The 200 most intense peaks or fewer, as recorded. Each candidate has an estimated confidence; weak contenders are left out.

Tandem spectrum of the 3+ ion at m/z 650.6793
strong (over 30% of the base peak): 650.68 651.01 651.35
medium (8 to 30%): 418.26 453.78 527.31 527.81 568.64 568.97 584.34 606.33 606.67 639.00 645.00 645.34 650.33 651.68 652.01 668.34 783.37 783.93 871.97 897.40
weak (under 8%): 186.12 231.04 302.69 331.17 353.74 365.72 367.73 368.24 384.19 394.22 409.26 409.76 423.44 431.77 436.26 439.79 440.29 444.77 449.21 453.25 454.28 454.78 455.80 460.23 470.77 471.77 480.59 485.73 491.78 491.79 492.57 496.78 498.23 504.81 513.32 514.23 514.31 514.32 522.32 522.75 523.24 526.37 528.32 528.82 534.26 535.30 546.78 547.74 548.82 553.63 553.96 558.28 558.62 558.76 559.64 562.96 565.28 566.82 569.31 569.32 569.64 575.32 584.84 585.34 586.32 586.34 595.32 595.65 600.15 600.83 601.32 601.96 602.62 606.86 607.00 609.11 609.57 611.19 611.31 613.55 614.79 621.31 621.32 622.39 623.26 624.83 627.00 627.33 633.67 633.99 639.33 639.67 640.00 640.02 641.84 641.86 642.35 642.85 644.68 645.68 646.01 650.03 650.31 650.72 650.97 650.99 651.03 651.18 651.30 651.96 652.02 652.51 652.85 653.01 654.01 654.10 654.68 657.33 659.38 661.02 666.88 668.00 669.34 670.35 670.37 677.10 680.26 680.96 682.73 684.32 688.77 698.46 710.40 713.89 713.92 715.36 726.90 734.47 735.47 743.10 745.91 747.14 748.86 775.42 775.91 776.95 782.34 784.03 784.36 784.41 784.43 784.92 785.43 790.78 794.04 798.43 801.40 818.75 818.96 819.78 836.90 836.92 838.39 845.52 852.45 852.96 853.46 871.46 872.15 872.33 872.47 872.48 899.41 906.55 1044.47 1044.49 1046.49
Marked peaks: b6-NH3²⁺ = 302.69, b7²⁺ = 367.73, y3 = 384.19, b4 = 394.22, b8-H2O²⁺ = 409.26, b8²⁺ = 418.26, b9-H2O²⁺ = 444.77, y8²⁺ = 449.21, b9²⁺ = 453.78, b9²⁺ iso1 = 454.28, y4 = 498.23, y9-NH3²⁺ = 514.23, b5 = 522.32, y9²⁺ = 522.75, b10²⁺ = 527.31, b10²⁺ iso1 = 527.81, b10²⁺ iso2 = 528.32, b10²⁺ iso3 = 528.82, b11-H2O²⁺ = 575.32, b11²⁺ = 584.34, b11²⁺ iso1 = 584.84, b11²⁺ iso2 = 585.34, y5 = 611.31, y17³⁺ = 627.00, b12²⁺ = 641.84, parent-H2O³⁺ = 644.68, parent-NH3³⁺ = 645.00, parent-NH3³⁺ iso1 = 645.34, parent-NH3³⁺ iso2 = 645.68, parent-NH3³⁺ iso3 = 646.01, parent³⁺ = 650.68, y6 = 668.34, y6 iso1 = 669.34, b13²⁺ = 670.35, b14²⁺ = 726.90, b7 = 734.47, b7 iso1 = 735.47, b15-NH3²⁺ = 775.42, y7 = 783.37, b15²⁺ = 783.93, b16²⁺ = 852.45, y16²⁺ = 871.46, y8 = 897.40, b9 = 906.55, y9 = 1044.47
Likeliest peptide: AHGKKVITAFNDGLNHLD (confidence 99%)
Modifications: none
Elemental formula: C86H136N26O26
Precursor error: +2.1 ppm
Matched intensity: 37%
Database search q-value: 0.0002
Observed mass: 1949.016 Da
Residues whose order the peaks leave open: G3-K4, V6-I7, L17-D18

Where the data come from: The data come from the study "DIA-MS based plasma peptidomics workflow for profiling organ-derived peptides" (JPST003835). Taxonomy: Mus musculus. No protease was used to prepare these peptides. What were the spectra measured on? timsTOF HT.